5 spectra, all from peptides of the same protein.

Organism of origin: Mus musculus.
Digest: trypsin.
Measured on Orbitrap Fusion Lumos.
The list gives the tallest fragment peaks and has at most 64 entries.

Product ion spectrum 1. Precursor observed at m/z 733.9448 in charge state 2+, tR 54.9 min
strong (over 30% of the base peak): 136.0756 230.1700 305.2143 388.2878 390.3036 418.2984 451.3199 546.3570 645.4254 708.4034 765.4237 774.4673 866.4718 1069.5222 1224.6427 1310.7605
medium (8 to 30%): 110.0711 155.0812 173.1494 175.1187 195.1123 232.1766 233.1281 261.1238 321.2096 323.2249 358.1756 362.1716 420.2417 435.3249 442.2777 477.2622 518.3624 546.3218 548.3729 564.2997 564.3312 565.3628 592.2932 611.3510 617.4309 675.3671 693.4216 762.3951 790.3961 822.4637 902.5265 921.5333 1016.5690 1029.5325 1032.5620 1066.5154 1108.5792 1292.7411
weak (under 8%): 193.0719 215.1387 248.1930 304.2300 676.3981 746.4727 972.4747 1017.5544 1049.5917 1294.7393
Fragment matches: tag ion at 305.2143, b1 at 418.2984, b2 at 546.3570, y1 at 451.3199, a1 at 390.3036, b4 at 774.4673, b3 at 645.4254, y2 at 565.3628, y4 at 822.4637, y3 at 693.4216, b5 at 902.5265, a3 at 617.4309, a2 at 518.3624, b6 at 1016.5690, y5 at 921.5333, y6-NH3 at 1032.5620, y6 at 1049.5917, y3-NH3 at 676.3981, a4 at 746.4727
Putative peptide: [TMTpro]-LQVEQNK[TMTpro]
Estimated confidence: 99%

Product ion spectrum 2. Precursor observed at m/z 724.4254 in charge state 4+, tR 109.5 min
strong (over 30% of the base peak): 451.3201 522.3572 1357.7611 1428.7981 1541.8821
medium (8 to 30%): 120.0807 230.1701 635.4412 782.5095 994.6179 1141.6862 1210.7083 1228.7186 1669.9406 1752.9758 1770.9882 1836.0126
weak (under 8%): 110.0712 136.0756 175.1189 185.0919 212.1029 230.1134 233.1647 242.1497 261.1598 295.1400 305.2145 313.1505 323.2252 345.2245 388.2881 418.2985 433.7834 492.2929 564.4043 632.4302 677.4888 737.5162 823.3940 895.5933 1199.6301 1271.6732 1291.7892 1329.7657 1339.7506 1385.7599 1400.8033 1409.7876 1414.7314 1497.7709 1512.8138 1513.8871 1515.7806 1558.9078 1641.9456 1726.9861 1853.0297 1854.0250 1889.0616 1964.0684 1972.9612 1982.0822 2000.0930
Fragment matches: b7 at 1428.7981, b8 at 1541.8821, b6 at 1357.7611, y1 at 451.3201, y2 at 522.3572, b9 at 1669.9406, y4 at 782.5095, y3 at 635.4412, b4 at 1141.6862, b10-H2O at 1752.9758, b10 at 1770.9882, b5 at 1228.7186, immonium F at 120.0807, b5-H2O at 1210.7083, b3 at 994.6179, tag ion at 305.2145, b6-H2O at 1339.7506, b11-H2O at 1854.0250, a7 at 1400.8033, a6 at 1329.7657, a8 at 1513.8871, a9 at 1641.9456, b12 at 2000.0930, int IF-CO at 233.1647, y5 at 895.5933, int QT at 230.1134, int QT-H2O at 212.1029, int LQ at 242.1497, int IF at 261.1598, b2²⁺ at 433.7834, b1 at 737.5162, b12-H2O at 1982.0822
Putative peptide: [TMTpro]-K[TMTpro]EQFSEALQTTQIFLAK[TMTpro]
Estimated confidence: 99%

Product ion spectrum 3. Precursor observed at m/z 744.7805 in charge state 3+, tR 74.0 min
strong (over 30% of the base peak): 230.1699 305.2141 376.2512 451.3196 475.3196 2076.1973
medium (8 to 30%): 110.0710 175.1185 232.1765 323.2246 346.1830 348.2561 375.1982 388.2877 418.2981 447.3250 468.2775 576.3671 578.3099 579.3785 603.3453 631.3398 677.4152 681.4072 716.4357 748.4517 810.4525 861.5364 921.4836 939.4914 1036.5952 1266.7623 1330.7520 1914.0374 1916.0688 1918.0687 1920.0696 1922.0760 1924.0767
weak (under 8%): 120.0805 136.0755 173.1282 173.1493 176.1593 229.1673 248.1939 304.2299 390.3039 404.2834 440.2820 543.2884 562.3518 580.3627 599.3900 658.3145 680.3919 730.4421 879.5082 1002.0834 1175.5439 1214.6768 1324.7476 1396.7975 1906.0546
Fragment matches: tag ion at 305.2141, y1 at 451.3196, b1 at 376.2512, b2 at 475.3196, b6 at 861.5364, b5 at 748.4517, b4 at 677.4152, y5 at 939.4914, b3 at 576.3671, a1 at 348.2561, y4 at 810.4525, y3 at 681.4072, a2 at 447.3250, y5-H2O at 921.4836, y2 at 580.3627, y2-H2O at 562.3518, b5-H2O at 730.4421, y10²⁺ at 879.5082
Putative peptide: [TMTpro]-AVTTALK[TMTpro]EETEK[TMTpro]
Estimated confidence: 99%

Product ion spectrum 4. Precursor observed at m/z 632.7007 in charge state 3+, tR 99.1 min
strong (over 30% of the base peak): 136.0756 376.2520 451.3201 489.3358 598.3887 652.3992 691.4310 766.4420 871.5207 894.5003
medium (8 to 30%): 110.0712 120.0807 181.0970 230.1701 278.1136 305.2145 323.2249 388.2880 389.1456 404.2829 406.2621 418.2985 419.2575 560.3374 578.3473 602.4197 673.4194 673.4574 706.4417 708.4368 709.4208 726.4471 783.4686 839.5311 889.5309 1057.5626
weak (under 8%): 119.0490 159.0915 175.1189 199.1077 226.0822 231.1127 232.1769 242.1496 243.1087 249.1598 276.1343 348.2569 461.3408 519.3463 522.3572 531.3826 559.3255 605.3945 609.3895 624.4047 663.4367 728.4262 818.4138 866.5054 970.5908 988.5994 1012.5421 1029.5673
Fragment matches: b2 at 489.3358, immonium Y at 136.0756, y1 at 451.3201, b5 at 894.5003, b3 at 652.3992, y2 at 598.3887, b4 at 766.4420, b1 at 376.2520, tag ion at 305.2145, immonium F at 120.0807, y3-NH3 at 709.4208, y3 at 726.4471, b6 at 1057.5626, int YN at 278.1136, y4 at 839.5311, y3-H2O at 708.4368, a3 at 624.4047, a5 at 866.5054, int NQ at 243.1087, a6 at 1029.5673, a1 at 348.2569, a2 at 461.3408, int QF at 276.1343, int LQ at 242.1496
Putative peptide: [TMTpro]-ALYNQYLQFK[TMTpro]
Estimated confidence: 99%

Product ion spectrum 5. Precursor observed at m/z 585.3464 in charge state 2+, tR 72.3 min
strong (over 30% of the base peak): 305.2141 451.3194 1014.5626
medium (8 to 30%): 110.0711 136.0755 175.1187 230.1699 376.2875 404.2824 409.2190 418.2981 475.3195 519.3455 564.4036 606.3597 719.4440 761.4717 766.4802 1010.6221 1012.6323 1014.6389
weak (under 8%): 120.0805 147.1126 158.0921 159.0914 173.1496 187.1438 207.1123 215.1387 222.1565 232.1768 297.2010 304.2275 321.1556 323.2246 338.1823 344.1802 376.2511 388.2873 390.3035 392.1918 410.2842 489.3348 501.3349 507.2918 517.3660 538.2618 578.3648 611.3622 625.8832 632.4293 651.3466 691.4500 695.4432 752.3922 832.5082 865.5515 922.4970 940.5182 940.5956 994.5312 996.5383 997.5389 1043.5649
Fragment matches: tag ion at 305.2141, y1 at 175.1187, immonium Y at 136.0755, y3 at 409.2190, b1 at 418.2981, b2 at 519.3455, b4 at 761.4717, b3 at 632.4293, a1 at 390.3035, y2-NH3 at 321.1556, y1-NH3 at 158.0921, b5 at 832.5082, int TIE at 344.1802, y6 at 752.3922, b2-H2O at 501.3349, y3-NH3 at 392.1918, y5 at 651.3466, y2 at 338.1823, y4 at 538.2618
Putative peptide: [TMTpro]-LTIEAYR
Estimated confidence: 99%

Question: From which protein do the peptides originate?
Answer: Dystonin (Dst, Q91ZU6).